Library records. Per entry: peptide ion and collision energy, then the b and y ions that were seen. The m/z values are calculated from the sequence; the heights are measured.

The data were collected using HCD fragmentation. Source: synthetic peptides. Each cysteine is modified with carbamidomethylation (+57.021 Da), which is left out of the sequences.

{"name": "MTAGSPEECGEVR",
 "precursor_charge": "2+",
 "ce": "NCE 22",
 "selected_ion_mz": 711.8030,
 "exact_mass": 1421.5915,
 "peaks": [[175.12,3,"y1"],[233.10,11,"b2"],[274.19,5,"y2"],[304.13,3,"b3"],[361.15,6,"b4"],[448.19,26,"b5"],[460.25,3,"y4"],[488.21,21,"y8^2"],[531.73,5,"y9^2"],[560.24,2,"y10^2"],[595.76,38,"y11^2"],[620.28,6,"y5"],[646.28,14,"y12^2"],[674.28,2,"b7"],[749.32,5,"y6"],[803.32,2,"b8"],[878.37,3,"y7"],[975.42,100,"y8"],[1062.45,13,"y9"],[1119.47,23,"y10"],[1149.42,2,"b11"],[1190.51,19,"y11"],[1248.49,2,"b12"],[1291.56,4,"y12"]]}

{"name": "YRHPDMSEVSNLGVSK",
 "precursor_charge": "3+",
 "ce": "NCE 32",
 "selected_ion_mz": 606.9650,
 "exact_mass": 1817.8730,
 "peaks": [[147.11,8,"y1"],[229.12,2,"b3^2"],[234.14,28,"y2"],[320.17,15,"b2"],[333.21,5,"y3"],[335.16,100,"b5^2"],[390.23,21,"y4"],[400.68,21,"b6^2"],[402.23,2,"y8^2"],[444.20,23,"b7^2"],[457.23,40,"b3"],[503.32,13,"y5"],[508.72,47,"b8^2"],[558.25,12,"b9^2"],[601.77,2,"b10^2"],[617.36,17,"y6"],[658.79,8,"b11^2"],[669.31,28,"b5"],[681.83,5,"y13^2"],[704.39,72,"y7"],[715.33,3,"b12^2"],[743.84,7,"b13^2"],[750.36,2,"y14^2"],[800.35,14,"b6"],[803.46,32,"y8"],[887.38,7,"b7"],[932.50,17,"y9"],[1016.43,27,"b8"],[1019.54,15,"y10"],[1150.58,8,"y11"],[1265.60,2,"y12"]]}

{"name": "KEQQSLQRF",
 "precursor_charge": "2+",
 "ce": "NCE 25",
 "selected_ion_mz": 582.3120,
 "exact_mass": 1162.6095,
 "peaks": [[166.09,2,"y1"],[258.14,10,"b2"],[322.19,16,"y2"],[386.20,11,"b3"],[450.25,17,"y3"],[453.74,11,"y7^2"],[499.77,50,"b8^2"],[514.26,6,"b4"],[518.26,5,"y8^2"],[563.33,19,"y4"],[601.29,6,"b5"],[650.36,47,"y5"],[714.38,9,"b6"],[778.42,36,"y6"],[842.44,11,"b7"],[906.48,79,"y7"],[1035.52,100,"y8"]]}

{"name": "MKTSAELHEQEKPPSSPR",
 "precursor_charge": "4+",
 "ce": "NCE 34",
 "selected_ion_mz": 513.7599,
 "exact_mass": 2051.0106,
 "peaks": [[175.12,9,"y1"],[260.14,17,"b2"],[272.15,11,"y5^2"],[320.67,77,"y6^2"],[343.17,4,"b9^3"],[359.20,3,"y3"],[361.19,3,"b3"],[384.72,3,"y7^2"],[431.22,6,"y11^3"],[446.24,12,"y4"],[468.91,7,"y12^3"],[503.92,4,"b13^3"],[511.93,3,"y13^3"],[535.61,7,"y14^3"],[543.29,67,"y5"],[564.62,9,"y15^3"],[565.28,7,"b15^3"],[577.79,9,"y10^2"],[598.30,35,"y16^3"],[640.34,100,"y6"],[641.00,6,"y17^3"],[646.32,28,"y11^2"],[648.30,12,"b6"],[702.87,14,"y12^2"],[755.37,4,"b13^2"],[767.39,12,"y13^2"],[802.90,22,"y14^2"],[803.90,6,"b14^2"],[846.42,15,"y15^2"],[847.41,7,"b15^2"],[896.94,9,"y16^2"],[898.45,4,"b8"],[1027.49,3,"b9"],[1154.58,10,"y10"]]}

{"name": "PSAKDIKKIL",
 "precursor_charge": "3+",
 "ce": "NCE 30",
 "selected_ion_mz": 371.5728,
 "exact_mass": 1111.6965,
 "peaks": [[132.10,46,"y1"],[185.09,24,"b2"],[245.19,19,"y2"],[250.13,10,"b5^2"],[256.13,9,"b3"],[307.73,100,"y5^2"],[365.25,4,"y6^2"],[370.72,4,"b7^2"],[373.28,32,"y3"],[429.29,29,"y7^2"],[434.77,15,"b8^2"],[464.81,14,"y8^2"],[491.31,10,"b9^2"],[499.25,36,"b5"],[501.38,71,"y4"],[508.33,55,"y9^2"],[612.34,14,"b6"],[614.46,4,"y5"],[729.49,12,"y6"],[740.43,5,"b7"],[857.58,5,"y7"]]}

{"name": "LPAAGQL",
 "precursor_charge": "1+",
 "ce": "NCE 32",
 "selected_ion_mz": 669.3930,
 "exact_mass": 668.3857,
 "peaks": [[132.10,8,"y1"],[211.14,42,"b2"],[260.16,12,"y2"],[282.18,44,"b3"],[317.18,10,"y3"],[353.22,63,"b4"],[388.22,20,"y4"],[410.24,31,"b5"],[459.26,14,"y5"],[538.30,100,"b6"],[556.31,97,"y6"]]}

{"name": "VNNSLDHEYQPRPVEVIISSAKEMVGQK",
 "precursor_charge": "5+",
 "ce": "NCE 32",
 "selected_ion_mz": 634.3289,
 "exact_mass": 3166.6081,
 "peaks": [[147.11,93,"y1"],[214.12,71,"b2"],[332.19,36,"y3"],[410.22,14,"y7^2"],[431.26,14,"y4"],[445.74,14,"y8^2"],[489.26,21,"y9^2"],[532.77,64,"y10^2"],[562.30,36,"y5"],[589.32,57,"y11^2"],[645.86,21,"y12^2"],[656.70,36,"y18^3"],[691.34,71,"y6"],[699.39,14,"y19^3"],[753.74,14,"y20^3"],[775.87,14,"b13^2"],[796.76,14,"y21^3"],[819.44,64,"y7"],[825.41,21,"b14^2"],[842.44,29,"y22^3"],[857.97,14,"y16^2"],[869.45,14,"b23^3"],[880.79,21,"y23^3"],[889.93,100,"b15^2"],[918.48,14,"y24^3"],[939.46,21,"b16^2"],[947.49,64,"y25^3"],[977.51,21,"y9"],[996.00,7,"b17^2"],[1052.54,14,"b18^2"],[1064.54,64,"y10"],[1177.62,29,"y11"]]}

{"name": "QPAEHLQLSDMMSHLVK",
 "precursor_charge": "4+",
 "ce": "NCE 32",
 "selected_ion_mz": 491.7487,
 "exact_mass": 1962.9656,
 "peaks": [[147.11,57,"y1"],[246.18,27,"y2"],[248.67,13,"y4^2"],[292.18,14,"y5^2"],[338.67,13,"b6^2"],[357.70,11,"y6^2"],[359.27,27,"y3"],[423.22,30,"y7^2"],[426.20,5,"b4"],[480.74,19,"y8^2"],[496.32,29,"y4"],[513.60,10,"y13^3"],[524.25,40,"y9^2"],[556.61,3,"y14^3"],[580.29,17,"y15^3"],[580.79,13,"y10^2"],[583.36,100,"y5"],[606.63,2,"b16^3"],[644.82,5,"y11^2"],[676.34,22,"b6"],[691.32,3,"b12^2"],[701.37,3,"y12^2"],[714.40,71,"y6"],[769.89,3,"y13^2"],[845.44,22,"y7"],[960.46,19,"y8"],[1047.50,19,"y9"],[1160.58,5,"y10"]]}

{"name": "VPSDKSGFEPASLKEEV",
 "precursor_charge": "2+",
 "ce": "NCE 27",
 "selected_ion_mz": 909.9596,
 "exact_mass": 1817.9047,
 "peaks": [[118.09,3,"y1"],[197.13,11,"b2"],[284.16,3,"b3"],[376.17,3,"y3"],[399.19,14,"b4"],[504.27,30,"y4"],[527.28,19,"b5"],[601.79,9,"b12^2"],[614.31,10,"b6"],[617.35,9,"y5"],[658.33,8,"b13^2"],[671.34,5,"b7"],[704.38,11,"y6"],[710.87,10,"y13^2"],[722.38,20,"b14^2"],[768.38,4,"y14^2"],[775.42,2,"y7"],[786.90,58,"b15^2"],[811.90,16,"y15^2"],[818.40,11,"b8"],[851.42,94,"b16^2"],[860.43,100,"y16^2"],[872.47,46,"y8"],[947.45,46,"b9"],[1001.51,9,"y9"],[1044.50,2,"b10"],[1115.54,11,"b11"],[1148.58,2,"y10"],[1202.57,7,"b12"],[1205.60,10,"y11"],[1292.64,17,"y12"],[1315.65,17,"b13"],[1420.73,6,"y13"],[1443.75,4,"b14"],[1622.79,6,"y15"]]}

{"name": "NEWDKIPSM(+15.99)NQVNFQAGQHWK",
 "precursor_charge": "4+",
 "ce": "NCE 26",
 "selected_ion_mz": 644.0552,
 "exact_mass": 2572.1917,
 "peaks": [[147.11,9,"y1"],[244.09,47,"b2"],[333.19,10,"y2"],[430.17,7,"b3"],[470.25,4,"y3"],[501.25,10,"y8^2"],[558.27,15,"y9^2"],[596.61,37,"y15^3"],[607.81,20,"y10^2"],[634.31,10,"y16^3"],[655.33,21,"y5"],[671.84,5,"y11^2"],[673.29,6,"b5"],[677.01,8,"y17^3"],[715.35,40,"y18^3"],[726.37,31,"y6"],[728.86,14,"y12^2"],[777.38,100,"y19^3"],[786.38,22,"b6"],[845.89,9,"y14^2"],[854.43,16,"y7"],[894.42,70,"y15^2"],[950.96,11,"y16^2"],[1001.50,11,"y8"],[1115.54,16,"y9"]]}

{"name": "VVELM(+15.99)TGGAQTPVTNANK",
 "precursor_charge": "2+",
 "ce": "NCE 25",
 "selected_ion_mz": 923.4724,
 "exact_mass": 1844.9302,
 "peaks": [[147.11,5,"y1"],[199.14,16,"b2"],[261.16,16,"y2"],[328.19,33,"b3"],[332.19,15,"y3"],[441.27,20,"b4"],[446.24,21,"y4"],[547.28,42,"y5"],[588.31,24,"b5"],[629.82,1,"y13^2"],[646.35,3,"y6"],[689.35,15,"b6"],[703.34,13,"y14^2"],[743.40,100,"y7"],[746.38,7,"b7"],[759.88,35,"y15^2"],[803.40,7,"b8"],[824.40,19,"y16^2"],[844.45,43,"y8"],[873.94,4,"y17^2"],[874.43,20,"b9"],[972.51,30,"y9"],[1002.49,17,"b10"],[1043.55,17,"y10"],[1100.57,27,"y11"],[1103.54,33,"b11"],[1157.59,54,"y12"],[1258.64,57,"y13"],[1299.66,9,"b13"],[1400.71,3,"b14"],[1405.67,28,"y14"],[1514.75,2,"b15"],[1518.76,6,"y15"],[1585.79,3,"b16"],[1647.80,4,"y16"]]}

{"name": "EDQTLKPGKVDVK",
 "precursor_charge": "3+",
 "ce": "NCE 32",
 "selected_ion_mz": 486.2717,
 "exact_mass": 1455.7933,
 "peaks": [[147.11,33,"y1"],[245.08,5,"b2"],[246.18,100,"y2"],[361.21,7,"y3"],[371.73,22,"y7^2"],[373.14,3,"b3"],[435.77,22,"y8^2"],[460.28,10,"y4"],[474.18,2,"b4"],[492.32,6,"y9^2"],[542.84,24,"y10^2"],[606.32,4,"b11^2"],[606.87,6,"y11^2"],[645.39,8,"y6"],[664.38,8,"y12^2"],[742.45,67,"y7"],[870.54,6,"y8"],[983.62,2,"y9"]]}

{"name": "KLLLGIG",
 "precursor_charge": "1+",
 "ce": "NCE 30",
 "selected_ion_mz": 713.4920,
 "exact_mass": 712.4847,
 "peaks": [[189.12,3,"y2"],[242.19,5,"b2"],[246.14,6,"y3"],[355.27,31,"b3"],[359.23,6,"y4"],[468.35,55,"b4"],[472.31,15,"y5"],[525.38,31,"b5"],[585.40,4,"y6"],[638.46,100,"b6"]]}